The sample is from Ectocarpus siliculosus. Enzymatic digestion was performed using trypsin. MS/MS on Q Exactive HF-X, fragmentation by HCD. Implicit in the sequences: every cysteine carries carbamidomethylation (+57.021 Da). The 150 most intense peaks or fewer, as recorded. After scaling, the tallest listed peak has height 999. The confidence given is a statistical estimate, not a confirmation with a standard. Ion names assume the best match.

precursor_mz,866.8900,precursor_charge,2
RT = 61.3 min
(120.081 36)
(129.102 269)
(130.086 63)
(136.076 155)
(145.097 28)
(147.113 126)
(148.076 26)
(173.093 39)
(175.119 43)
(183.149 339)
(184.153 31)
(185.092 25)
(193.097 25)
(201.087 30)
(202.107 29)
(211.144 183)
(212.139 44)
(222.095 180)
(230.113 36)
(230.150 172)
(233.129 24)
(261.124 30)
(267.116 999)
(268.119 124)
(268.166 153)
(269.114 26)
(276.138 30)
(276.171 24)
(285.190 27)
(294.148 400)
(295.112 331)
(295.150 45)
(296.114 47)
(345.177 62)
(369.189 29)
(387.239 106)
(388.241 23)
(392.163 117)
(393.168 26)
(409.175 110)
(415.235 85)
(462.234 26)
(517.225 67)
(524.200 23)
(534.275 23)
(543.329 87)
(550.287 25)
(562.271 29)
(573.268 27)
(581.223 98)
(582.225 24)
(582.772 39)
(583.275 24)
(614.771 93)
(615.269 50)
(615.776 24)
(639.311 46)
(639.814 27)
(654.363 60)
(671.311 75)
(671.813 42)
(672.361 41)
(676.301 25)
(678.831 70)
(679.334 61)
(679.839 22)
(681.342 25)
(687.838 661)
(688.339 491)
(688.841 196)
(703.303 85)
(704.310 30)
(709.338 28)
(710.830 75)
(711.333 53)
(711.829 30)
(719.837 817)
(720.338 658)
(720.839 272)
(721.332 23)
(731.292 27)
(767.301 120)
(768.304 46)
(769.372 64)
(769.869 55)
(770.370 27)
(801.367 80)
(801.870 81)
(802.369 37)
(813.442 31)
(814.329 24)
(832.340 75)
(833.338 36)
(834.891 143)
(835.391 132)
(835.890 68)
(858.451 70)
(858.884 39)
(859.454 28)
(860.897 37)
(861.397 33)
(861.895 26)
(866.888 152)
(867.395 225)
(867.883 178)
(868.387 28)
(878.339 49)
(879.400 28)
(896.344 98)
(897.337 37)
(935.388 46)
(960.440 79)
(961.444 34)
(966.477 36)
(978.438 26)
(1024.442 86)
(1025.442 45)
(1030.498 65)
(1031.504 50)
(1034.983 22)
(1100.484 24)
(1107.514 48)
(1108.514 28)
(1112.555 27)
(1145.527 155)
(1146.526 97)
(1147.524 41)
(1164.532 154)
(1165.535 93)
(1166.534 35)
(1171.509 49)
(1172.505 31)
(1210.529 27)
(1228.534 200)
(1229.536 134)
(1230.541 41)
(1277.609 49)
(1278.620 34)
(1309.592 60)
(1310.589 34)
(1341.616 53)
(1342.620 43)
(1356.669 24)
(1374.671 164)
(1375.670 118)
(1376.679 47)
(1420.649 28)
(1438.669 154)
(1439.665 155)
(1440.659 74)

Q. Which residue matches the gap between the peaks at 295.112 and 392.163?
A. Gap: 97.051 | Match: proline (P) | Residue mass: 97.053

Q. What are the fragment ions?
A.
120.081: imm F
129.102: y1-H2O
130.086: y1-NH3
136.076: imm Y
147.113: y1
183.149: internal-PL-CO
184.153: internal-PL-CO isotope
211.144: internal-PL
230.150: y2-CH4SO
233.129: internal-YP-CO
261.124: internal-YP
267.116: a2
268.119: a2 isotope
268.166: internal-PLG
276.138: y2-H2O
276.171: internal-FK
294.148: y2
295.112: b2
295.150: y2 isotope
296.114: b2 isotope
345.177: y3-CH4SO
392.163: b3
393.168: b3 isotope
409.175: y3
415.235: internal-PLGF
462.234: internal-GFKE
517.225: y5-CH4SO
524.200: y4
534.275: a5
543.329: internal-PLGFK
562.271: b5
581.223: y5
582.225: y5 isotope
582.772: y10-CH4SO++
583.275: y10-CH4SO++ isotope
614.771: y10++
615.269: y10++ isotope
615.776: y10++ 2nd isotope
639.311: y11-CH4SO++
639.814: y11-CH4SO++ isotope
671.311: y11++
671.813: y11++ isotope
681.342: a6
687.838: y12-CH4SO++
688.339: y12-CH4SO++ isotope
688.841: y12-CH4SO++ 2nd isotope
703.303: y6-CH4SO
704.310: y6-CH4SO isotope
709.338: b6
710.830: y12-H2O++
711.333: y12-H2O++ isotope
711.829: y12-H2O++ 2nd isotope
719.837: y12++
720.338: y12++ isotope
720.839: y12++ 2nd isotope
767.301: y6
768.304: y6 isotope
769.372: y13-CH4SO++
769.869: y13-CH4SO++ isotope
770.370: y13-CH4SO++ 2nd isotope
801.367: y13++
801.870: y13++ isotope
802.369: y13++ 2nd isotope
834.891: p-CH4SO++
835.391: p-CH4SO++ isotope
835.890: p-CH4SO++ 2nd isotope
866.888: p++
867.395: p++ isotope
878.339: y7-H2O
896.344: y7
960.440: y8-CH4SO
961.444: y8-CH4SO isotope
966.477: b8
1024.442: y8
1025.442: y8 isotope
1107.514: y9-CH4SO
1108.514: y9-CH4SO isotope
1164.532: y10-CH4SO
1165.535: y10-CH4SO isotope
1166.534: y10-CH4SO 2nd isotope
1171.509: y9
1172.505: y9 isotope
1210.529: y10-H2O
1228.534: y10
1229.536: y10 isotope
1230.541: y10 2nd isotope
1277.609: y11-CH4SO
1278.620: y11-CH4SO isotope
1341.616: y11
1342.620: y11 isotope
1374.671: y12-CH4SO
1375.670: y12-CH4SO isotope
1376.679: y12-CH4SO 2nd isotope
1420.649: y12-H2O
1438.669: y12
1439.665: y12 isotope
1440.659: y12 2nd isotope

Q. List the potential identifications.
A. MYPLGFKEWGDDM[Oxidation]K (confidence 0.99)

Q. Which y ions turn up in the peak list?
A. y1, y2, y3, y4, y5, y6, y7, y8, y9, y10, y11, y12 and y13.

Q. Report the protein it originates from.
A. Alkaline phosphatase (Esi_0016_0048, D7FLI4), residues 239 to 252.

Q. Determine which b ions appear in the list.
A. b2, b3, b5, b6 and b8.

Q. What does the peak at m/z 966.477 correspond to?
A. m/z 966.477 is assigned as b8, that is, the first 8 residues (MYPLGFKE), charge 1+.